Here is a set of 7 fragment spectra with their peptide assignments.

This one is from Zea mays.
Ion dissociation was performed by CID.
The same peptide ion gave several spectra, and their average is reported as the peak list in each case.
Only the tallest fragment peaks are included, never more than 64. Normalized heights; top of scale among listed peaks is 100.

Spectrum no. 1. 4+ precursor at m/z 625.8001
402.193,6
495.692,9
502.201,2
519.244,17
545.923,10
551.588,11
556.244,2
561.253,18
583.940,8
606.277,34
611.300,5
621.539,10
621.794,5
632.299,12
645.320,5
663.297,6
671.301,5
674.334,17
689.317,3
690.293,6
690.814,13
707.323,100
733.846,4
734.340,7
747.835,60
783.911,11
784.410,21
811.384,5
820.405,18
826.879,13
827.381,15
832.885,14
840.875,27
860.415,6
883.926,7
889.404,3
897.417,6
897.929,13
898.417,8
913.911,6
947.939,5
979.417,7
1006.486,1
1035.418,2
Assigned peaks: 402.193 y7-NH3++, 519.244 y4, 561.253 b5, 606.277 y5, 621.539 parent-NH3++++, 621.794 parent-NH3++++ isotope, 632.299 b15+++, 674.334 b6, 689.317 y6-H2O, 690.293 y6-NH3, 690.814 b11++, 707.323 y6, 747.835 b12++, 820.405 y7, 840.875 b13++, 860.415 b7, 897.417 b14++, 897.929 b14++ isotope, 898.417 b14++ 2nd isotope, 913.911 y14++, 947.939 b15++, 1006.486 y8
Candidate sequences:
#1 RESTSLWGRFC(cam)NWITSTENR (prob. 90%)
Order not fixed by the main ion series: R1-S5, G8-C11, T17-R20

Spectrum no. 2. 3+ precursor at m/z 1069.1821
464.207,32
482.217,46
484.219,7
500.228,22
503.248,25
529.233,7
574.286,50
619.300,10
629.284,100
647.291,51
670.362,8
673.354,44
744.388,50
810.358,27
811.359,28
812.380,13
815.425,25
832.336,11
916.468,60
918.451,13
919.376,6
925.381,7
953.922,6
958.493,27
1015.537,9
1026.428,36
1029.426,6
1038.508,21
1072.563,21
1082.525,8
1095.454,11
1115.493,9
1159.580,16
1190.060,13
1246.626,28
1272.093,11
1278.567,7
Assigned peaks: 500.228 b5-NH3, 503.248 y4, 574.286 y5, 647.291 b6-NH3, 673.354 y6, 744.388 y7, 810.358 b7-NH3, 811.359 b7-NH3 isotope, 815.425 y8, 916.468 y9, 925.381 b8-NH3, 958.493 y20++, 1015.537 y10, 1026.428 b9-NH3, 1038.508 y21++, 1072.563 y11, 1159.580 y12, 1190.060 y24++, 1246.626 y13
Candidate sequences:
#1 QLSSTFYDTSC(cam)PSALSTISSGVTAAVAQEAR (prob. 90%)
Order not fixed by the main ion series: Q1-Y7, D8-S10, P12-I18, Q28-R31

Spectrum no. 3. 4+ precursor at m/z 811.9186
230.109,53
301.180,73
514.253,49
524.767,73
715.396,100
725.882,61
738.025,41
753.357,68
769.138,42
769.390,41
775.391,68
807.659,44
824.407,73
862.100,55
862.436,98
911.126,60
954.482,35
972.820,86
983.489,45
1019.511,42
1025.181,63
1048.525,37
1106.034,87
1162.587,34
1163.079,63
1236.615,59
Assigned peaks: 230.109 b3, 514.253 b6, 524.767 y10++, 775.391 y22+++, 807.659 parent-NH3++++, 824.407 y23+++, 862.100 y24+++, 862.436 b17-NH3++, 911.126 y25+++, 972.820 y27+++, 983.489 y18++, 1048.525 y10, 1106.034 y21++, 1162.587 y22++, 1163.079 y22++ isotope
Candidate sequences:
#1 TAGVGQFLFISSAGIYKPTEEPPHVEGDAVK (prob. 90%)
Order not fixed by the main ion series: T1-G3, G5-Q6, S11-A13, G14-E21, P22-K31

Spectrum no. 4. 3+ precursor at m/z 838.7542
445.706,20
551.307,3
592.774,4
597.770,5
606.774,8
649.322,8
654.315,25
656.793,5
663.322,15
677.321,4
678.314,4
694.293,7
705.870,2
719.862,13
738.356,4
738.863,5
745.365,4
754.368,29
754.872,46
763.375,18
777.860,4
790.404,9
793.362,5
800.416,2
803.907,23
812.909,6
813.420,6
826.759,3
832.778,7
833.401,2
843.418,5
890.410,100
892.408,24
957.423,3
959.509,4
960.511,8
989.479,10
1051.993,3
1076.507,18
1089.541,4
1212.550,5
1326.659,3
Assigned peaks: 445.706 y7++, 597.770 b12-H2O++, 606.774 b12++, 654.315 b13-H2O++, 663.322 b13++, 694.293 y5, 719.862 b14++, 754.368 b15-H2O++, 754.872 b15-NH3++, 763.375 b15++, 793.362 y6, 803.907 b16-H2O++, 812.909 b16++, 813.420 b16++ isotope, 890.410 y7, 957.423 b9, 989.479 y8, 1076.507 y9, 1212.550 b12
Candidate sequences:
#1 SGLGEQTHFPASLISVPVDMC(cam)LR (prob. 90%)
Order not fixed by the main ion series: S1-F9, P10-S12, D19-R23

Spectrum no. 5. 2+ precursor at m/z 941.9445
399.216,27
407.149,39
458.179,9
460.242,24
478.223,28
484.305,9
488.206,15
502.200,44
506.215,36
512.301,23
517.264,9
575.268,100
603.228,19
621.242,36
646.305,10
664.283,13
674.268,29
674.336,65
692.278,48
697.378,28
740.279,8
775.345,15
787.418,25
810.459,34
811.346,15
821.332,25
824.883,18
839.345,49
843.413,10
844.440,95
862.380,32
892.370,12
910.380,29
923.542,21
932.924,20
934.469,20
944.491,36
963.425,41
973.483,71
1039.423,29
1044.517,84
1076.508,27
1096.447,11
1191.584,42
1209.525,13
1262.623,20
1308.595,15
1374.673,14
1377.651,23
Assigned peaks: 399.216 int. EGLV, 407.149 b4, 460.242 y4, 478.223 a5, 488.206 b5-H2O, 506.215 b5, 575.268 y5, 603.228 b6-H2O, 621.242 b6, 664.283 a7, 674.268 b7-H2O, 674.336 y6, 692.278 b7, 787.418 y7, 811.346 a8, 821.332 b8-H2O, 824.883 y16++, 839.345 b8, 844.440 y8, 892.370 b9-H2O, 910.380 b9, 932.924 parent-H2O++, 973.483 y9, 1039.423 b10, 1044.517 y10, 1096.447 b11, 1191.584 y11, 1209.525 b12, 1262.623 y12, 1308.595 b13, 1377.651 y13
Candidate sequences:
#1 SFGDVDAFAEGLVN(deam)GLDR (prob. 99%)
Order not fixed by the main ion series: S1-F2, G3-D4, G15-R18

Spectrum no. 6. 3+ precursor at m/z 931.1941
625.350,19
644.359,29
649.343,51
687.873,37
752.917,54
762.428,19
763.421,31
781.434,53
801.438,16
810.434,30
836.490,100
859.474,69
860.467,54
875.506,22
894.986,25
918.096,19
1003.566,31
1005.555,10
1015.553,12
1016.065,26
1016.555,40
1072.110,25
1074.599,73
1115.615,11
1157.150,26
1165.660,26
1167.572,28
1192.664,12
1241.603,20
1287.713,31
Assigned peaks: 644.359 y14++, 649.343 y7, 687.873 b15-NH3++, 752.917 b16++, 762.428 y8, 781.434 b17++, 801.438 y18++, 836.490 b8, 859.474 b19++, 875.506 y9, 894.986 b20++, 1003.566 y10, 1015.553 b22++, 1016.065 b22++ isotope, 1016.555 b22++ 2nd isotope, 1072.110 b23++, 1074.599 y11, 1115.615 b24++, 1287.713 y14
Candidate sequences:
#1 RPATIPSIPASVGSGLGGVAQLLSVTSAGK (prob. 90%)
Order not fixed by the main ion series: R1-I8, P9-V12, G13-L16, G18-V19, V25-K30

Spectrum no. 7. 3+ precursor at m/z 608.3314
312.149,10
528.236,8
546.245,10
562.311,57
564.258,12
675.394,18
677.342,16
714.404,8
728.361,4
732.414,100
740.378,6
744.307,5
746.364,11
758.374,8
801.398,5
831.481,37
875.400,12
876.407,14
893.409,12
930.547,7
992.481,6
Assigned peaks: 546.245 b5-H2O, 562.311 y6, 564.258 b5, 675.394 y7, 677.342 b6, 714.404 y8-H2O, 732.414 y8, 746.364 b7-H2O, 831.481 y9, 875.400 b8-H2O, 893.409 b8, 930.547 y10, 992.481 b9
Candidate sequences:
#1 SFLSELSEVVGIGSASIK (prob. 90%)
Order not fixed by the main ion series: S1-E5, S7-E8, G13-K18